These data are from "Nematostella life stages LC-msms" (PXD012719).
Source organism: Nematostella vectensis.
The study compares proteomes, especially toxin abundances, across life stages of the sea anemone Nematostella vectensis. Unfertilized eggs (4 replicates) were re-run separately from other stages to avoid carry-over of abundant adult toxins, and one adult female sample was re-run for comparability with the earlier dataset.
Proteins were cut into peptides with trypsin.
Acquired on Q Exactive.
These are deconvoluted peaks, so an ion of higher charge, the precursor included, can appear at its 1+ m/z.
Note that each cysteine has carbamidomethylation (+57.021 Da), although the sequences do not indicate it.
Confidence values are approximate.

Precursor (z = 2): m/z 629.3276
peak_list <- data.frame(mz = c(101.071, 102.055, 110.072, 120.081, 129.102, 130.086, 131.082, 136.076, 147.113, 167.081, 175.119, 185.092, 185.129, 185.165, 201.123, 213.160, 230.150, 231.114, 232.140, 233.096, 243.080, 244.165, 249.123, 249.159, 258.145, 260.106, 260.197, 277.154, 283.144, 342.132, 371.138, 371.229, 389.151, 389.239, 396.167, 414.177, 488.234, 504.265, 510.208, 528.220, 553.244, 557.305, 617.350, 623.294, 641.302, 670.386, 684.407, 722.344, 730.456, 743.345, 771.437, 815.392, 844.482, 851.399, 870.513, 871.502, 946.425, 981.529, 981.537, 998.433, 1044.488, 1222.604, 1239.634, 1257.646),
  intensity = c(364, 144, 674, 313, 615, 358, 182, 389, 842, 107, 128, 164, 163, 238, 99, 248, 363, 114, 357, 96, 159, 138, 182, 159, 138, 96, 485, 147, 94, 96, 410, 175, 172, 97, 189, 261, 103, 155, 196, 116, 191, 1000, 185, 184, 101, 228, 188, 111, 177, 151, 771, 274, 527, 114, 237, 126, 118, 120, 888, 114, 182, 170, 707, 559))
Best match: EFHNILDEIK
P(correct): 99%
Lower-ranked matches: nothing close
Precursor mass error: +0.4 ppm | Cleavages seen: 8 of 9 | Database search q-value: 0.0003 | Species: Nematostella vectensis
Ions assigned: 102.055 is a1, 110.072 is immonium H, 120.081 is immonium F, 129.102 is y1-H2O, 130.086 is y1-NH3, 147.113 is y1, 249.123 is a2, 260.197 is y2, 371.229 is y3-H2O, 389.239 is y3, 396.167 is b3-H2O, 414.177 is b3, 504.265 is y4, 510.208 is b4-H2O, 528.220 is b4, 617.350 is y5, 623.294 is b5-H2O, 641.302 is b5, 844.482 is y7, 851.399 is b7-H2O, 981.537 is y8, 1257.646 is precursor